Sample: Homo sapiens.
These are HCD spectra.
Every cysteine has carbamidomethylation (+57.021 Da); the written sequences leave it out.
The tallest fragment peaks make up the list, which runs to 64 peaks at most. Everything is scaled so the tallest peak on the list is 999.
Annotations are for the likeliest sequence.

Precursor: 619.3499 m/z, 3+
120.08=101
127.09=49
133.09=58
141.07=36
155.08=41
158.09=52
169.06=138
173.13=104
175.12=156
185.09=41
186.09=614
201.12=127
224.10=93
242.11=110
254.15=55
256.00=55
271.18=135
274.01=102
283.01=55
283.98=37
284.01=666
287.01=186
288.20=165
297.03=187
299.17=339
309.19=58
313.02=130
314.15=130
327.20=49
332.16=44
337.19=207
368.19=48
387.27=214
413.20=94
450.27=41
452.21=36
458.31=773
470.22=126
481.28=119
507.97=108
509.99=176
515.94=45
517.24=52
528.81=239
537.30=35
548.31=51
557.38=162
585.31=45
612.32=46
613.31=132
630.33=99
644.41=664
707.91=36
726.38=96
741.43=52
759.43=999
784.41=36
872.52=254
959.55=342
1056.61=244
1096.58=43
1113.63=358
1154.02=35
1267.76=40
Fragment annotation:
y1: 175.12
y2: 288.20
y3: 387.27
y4: 458.31
y5: 557.38
y6: 644.41
y7: 759.43
y8: 872.52
y9: 959.55
y10: 1056.61
y10(2+): 528.81
y11: 1113.63
b2: 186.09
b3: 299.17
b5: 517.24
b6: 630.33
y7-H2O: 741.43
y11-H2O(2+): 548.31
b2-NH3: 169.06
b6-H2O: 612.32
b6-NH3: 613.31
b7-NH3: 726.38
a2: 158.09
a3: 271.18
internal GP-CO: 127.09
internal GP: 155.08
internal SL-CO: 173.13
internal PS: 185.09
internal SL: 201.12
internal GPS-H2O: 224.10
internal GPS: 242.11
internal LMS-H2O: 314.15
internal LMS: 332.16
internal PSID: 413.20
Possible identities:
1. ANLMSLLGPSIDSVAVLR, 99%
Monoisotopic mass: 1855.0237 Da
Explained intensity: 71%
Protein: DNA-directed RNA polymerase III subunit RPC5 (POLR3E, Q9NVU0)
Position in protein: 295-312